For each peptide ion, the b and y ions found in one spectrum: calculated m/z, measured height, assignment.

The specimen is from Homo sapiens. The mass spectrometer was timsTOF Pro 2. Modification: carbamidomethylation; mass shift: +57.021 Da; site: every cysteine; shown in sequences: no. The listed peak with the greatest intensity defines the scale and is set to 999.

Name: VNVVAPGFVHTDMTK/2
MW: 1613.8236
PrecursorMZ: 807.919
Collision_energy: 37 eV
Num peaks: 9
313.187 976 b3
412.255 954 b4
483.293 114 b5
595.276 318 y5
784.435 613 b8
1020.562 114 b10
1035.493 636 y9
1132.546 999 y10
1203.583 522 y11

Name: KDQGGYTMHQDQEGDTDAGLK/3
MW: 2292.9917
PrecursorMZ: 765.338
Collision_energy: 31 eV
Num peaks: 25
388.255 465 y4
503.282 453 y5
509.724 883 b9²⁺
573.753 999 b10²⁺
574.757 813 y11²⁺
604.330 581 y6
631.267 581 b11²⁺
638.786 999 y12²⁺
707.316 987 y13²⁺
750.342 558 b7
759.818 627 b13²⁺
776.378 546 y8
845.842 534 b15²⁺
881.382 430 b8
896.366 790 b16²⁺
905.421 837 y9
953.879 325 b17²⁺
989.398 848 b18²⁺
1018.441 895 b9
1025.942 116 y19²⁺
1033.480 116 y10
1074.450 476 b20²⁺
1083.456 697 y20²⁺
1148.507 465 y11
1413.624 290 y13

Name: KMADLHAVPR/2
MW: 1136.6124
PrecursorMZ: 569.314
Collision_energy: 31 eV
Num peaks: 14
260.143 502 b2
272.172 257 y2
371.240 447 y3
442.277 251 y4
559.291 411 b5
579.336 846 y5
692.420 999 y6
696.350 135 b6
767.387 380 b7
807.447 570 y7
866.455 208 b8
878.484 901 y8
963.508 61 b9
1009.525 533 y9

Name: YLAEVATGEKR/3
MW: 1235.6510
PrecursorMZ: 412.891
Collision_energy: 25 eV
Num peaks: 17
245.143 286 y4²⁺
277.155 165 b2
295.666 192 y5²⁺
303.214 194 y2
331.185 308 y6²⁺
380.719 429 y7²⁺
432.257 130 y3
445.241 221 y8²⁺
477.234 332 b4
480.759 799 y9²⁺
489.278 294 y4
537.301 216 y10²⁺
590.326 834 y5
661.363 999 y6
760.431 446 y7
889.474 184 y8
960.511 192 y9

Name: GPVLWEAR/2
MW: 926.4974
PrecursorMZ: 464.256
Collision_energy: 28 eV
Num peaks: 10
246.156 84 y2
254.150 106 b3
367.234 58 b4
375.199 121 y3
553.313 11 b5
561.278 727 y4
674.362 999 y5
682.356 58 b6
773.430 455 y6
870.483 78 y7

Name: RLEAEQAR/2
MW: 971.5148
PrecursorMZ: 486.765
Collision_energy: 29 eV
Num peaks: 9
374.215 470 y3
470.272 650 b4
503.257 999 y4
574.294 770 y5
599.315 722 b5
703.337 746 y6
727.373 132 b6
798.410 337 b7
816.421 530 y7

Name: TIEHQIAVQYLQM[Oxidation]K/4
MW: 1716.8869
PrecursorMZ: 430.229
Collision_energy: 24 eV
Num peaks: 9
241.124 808 b4²⁺
305.153 427 b5²⁺
446.748 514 b8²⁺
481.241 999 b4
510.777 953 b9²⁺
555.305 924 y9²⁺
609.299 318 b5
619.334 502 y10²⁺
1109.602 139 y9

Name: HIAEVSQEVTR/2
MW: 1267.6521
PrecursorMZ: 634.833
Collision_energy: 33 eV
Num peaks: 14
251.150 172 b2
322.187 164 b3
375.235 193 y3
451.230 103 b4
504.278 126 y4
550.298 139 b5
632.336 72 y5
719.368 62 y6
818.437 223 y7
894.432 54 b8
947.479 236 y8
993.500 59 b9
1018.516 999 y9
1131.600 144 y10

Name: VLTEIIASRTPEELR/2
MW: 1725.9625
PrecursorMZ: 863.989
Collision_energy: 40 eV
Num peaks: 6
288.203 983 y2
417.246 660 y3
556.334 564 b5
643.341 354 y5
983.588 999 b9
1439.774 403 b13